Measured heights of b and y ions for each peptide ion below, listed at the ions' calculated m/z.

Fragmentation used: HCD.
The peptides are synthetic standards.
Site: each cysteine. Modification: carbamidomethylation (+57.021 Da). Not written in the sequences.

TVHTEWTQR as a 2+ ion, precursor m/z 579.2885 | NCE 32
479.230 <100> <y7++>
820.395 <62> <y6+>
957.454 <27> <y7+>
719.347 <26> <y5+>
338.182 <18> <b3+>
590.305 <16> <y4+>
175.119 <10> <y1+>
201.123 <6> <b2+>
439.230 <5> <b4+>
404.225 <4> <y3+>
528.765 <3> <y8++>
568.273 <3> <b5+>

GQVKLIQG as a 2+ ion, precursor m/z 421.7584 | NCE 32
186.087 <100> <b2+>
526.335 <47> <b5+>
639.419 <25> <b6+>
285.156 <18> <b3+>
204.098 <16> <y2+>
558.361 <13> <y5+>
657.429 <13> <y6+>
413.251 <11> <b4+>
317.182 <6> <y3+>

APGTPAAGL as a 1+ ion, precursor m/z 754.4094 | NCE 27
428.250 <100> <y5+>
566.293 <18> <b7+>
327.166 <14> <b4+>
495.256 <13> <b6+>
683.372 <9> <y8+>
169.097 <6> <b2+>
424.219 <5> <b5+>
623.315 <5> <b8+>
529.298 <4> <y6+>
260.160 <3> <y3+>
586.320 <2> <y7+>
331.198 <1> <y4+>

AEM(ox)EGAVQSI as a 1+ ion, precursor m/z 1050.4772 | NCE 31
605.224 <100> <b6+>
704.292 <39> <b7+>
348.122 <35> <b3+>
534.186 <31> <b5+>
477.165 <14> <b4+>
347.193 <13> <y3+>
201.087 <8> <b2+>
832.351 <7> <b8+>
132.102 <4> <y1+>
919.383 <4> <b9+>
446.261 <3> <y4+>
219.134 <2> <y2+>
574.320 <2> <y6+>
850.398 <2> <y8+>

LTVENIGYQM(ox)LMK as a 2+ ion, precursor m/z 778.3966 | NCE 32
886.416 <100> <y7+>
215.139 <38> <b2+>
1113.543 <25> <y9+>
147.113 <24> <y1+>
1242.586 <23> <y10+>
999.500 <20> <y8+>
278.153 <18> <y2+>
666.331 <15> <y5+>
829.395 <13> <y6+>
1341.654 <12> <y11+>
391.237 <11> <y3+>
538.273 <11> <y4+>
557.293 <10> <b5+>
443.250 <8> <b4+>
670.377 <7> <b6+>
314.207 <4> <b3+>

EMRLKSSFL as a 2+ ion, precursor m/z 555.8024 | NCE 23
491.281 <100> <y8++>
490.255 <75> <b8++>
658.370 <50> <b5+>
279.170 <25> <y2+>

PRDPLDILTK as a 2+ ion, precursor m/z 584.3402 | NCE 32
694.352 <100> <b6+>
807.436 <62> <b7+>
248.160 <59> <y2+>
920.520 <52> <b8+>
474.329 <28> <y4+>
147.113 <25> <y1+>
369.188 <20> <b3+>
347.680 <17> <b6++>
361.245 <16> <y3+>
1021.568 <12> <b9+>
404.222 <11> <b7++>
799.492 <11> <y7+>
254.161 <9> <b2+>
511.287 <7> <b9++>
579.325 <5> <b5+>
914.519 <5> <y8+>
460.764 <3> <b8++>
535.814 <2> <y9++>
589.356 <2> <y5+>

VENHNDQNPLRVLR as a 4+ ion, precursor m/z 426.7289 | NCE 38
498.309 <100> <y8++>
612.844 <100> <y10++>
175.119 <62> <y1+>
377.258 <47> <y6++>
555.823 <40> <y9++>
454.585 <29> <y11+++>
434.280 <20> <y7++>
387.271 <19> <y3+>
681.373 <14> <y11++>
288.203 <10> <y2+>
229.118 <6> <b2+>
328.732 <5> <y5++>
753.509 <4> <y6+>
272.190 <3> <y4++>
543.373 <3> <y4+>
251.841 <2> <y6+++>
480.220 <2> <b4+>
492.599 <2> <y12+++>
709.290 <2> <b6+>
867.552 <1> <y7+>

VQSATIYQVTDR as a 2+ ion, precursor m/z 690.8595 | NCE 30
1153.585 <100> <y10+>
228.134 <52> <b2+>
995.516 <29> <y8+>
894.468 <24> <y7+>
1066.553 <20> <y9+>
315.166 <11> <b3+>
386.203 <2> <b4+>
641.325 <2> <y11++>
1281.643 <2> <y11+>

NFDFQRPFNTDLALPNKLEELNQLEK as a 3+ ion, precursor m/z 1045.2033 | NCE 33
1382.612 <100> <b11+>
1454.785 <94> <y12+>
1679.818 <74> <b14+>
262.119 <72> <b2+>
1002.510 <69> <y8+>
808.374 <65> <b6+>
1115.594 <60> <y9+>
691.810 <55> <b11++>
727.896 <52> <y12++>
1566.734 <51> <b13+>
147.113 <48> <y1+>
377.146 <42> <b3+>
1066.550 <42> <b18++>
631.341 <40> <y5+>
873.468 <40> <y7+>
276.155 <35> <y2+>
744.425 <35> <y6+>
389.239 <34> <y3+>
748.352 <26> <b12++>
1495.696 <22> <b12+>
1052.495 <17> <b8+>
1357.732 <17> <y11+>
517.298 <15> <y4+>
622.348 <15> <y10++>
1243.689 <15> <y10+>
783.870 <12> <b13++>
1166.538 <12> <b9+>
524.214 <11> <b4+>
1163.618 <9> <y20++>
583.773 <8> <b9++>
679.370 <8> <y11++>
1267.585 <8> <b10+>
259.153 <6> <y4++>
634.296 <6> <b10++>

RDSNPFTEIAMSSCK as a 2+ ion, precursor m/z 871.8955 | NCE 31
481.208 <100> <y4+>
947.422 <82> <b8+>
307.143 <81> <y2+>
1131.543 <81> <b10+>
683.285 <70> <y6+>
612.248 <65> <y5+>
394.175 <64> <y3+>
1262.583 <55> <b11+>
1060.506 <51> <b9+>
566.275 <42> <b10++>
147.113 <40> <y1+>
473.210 <40> <b4+>
1349.615 <33> <b12+>
818.379 <30> <b7+>
1436.647 <27> <b13+>
796.369 <22> <y7+>
717.331 <21> <b6+>
530.757 <19> <b9++>
272.135 <16> <b2+>
925.412 <13> <y8+>
1596.678 <12> <b14+>
1270.581 <11> <y11+>
474.215 <9> <b8++>
1026.459 <9> <y9+>
1471.656 <8> <y13+>

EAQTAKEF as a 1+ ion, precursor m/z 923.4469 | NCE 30
758.368 <100> <b7+>
423.224 <79> <y3+>
329.146 <35> <b3+>
501.230 <32> <b5+>
494.261 <28> <y4+>
595.309 <23> <y5+>
430.193 <21> <b4+>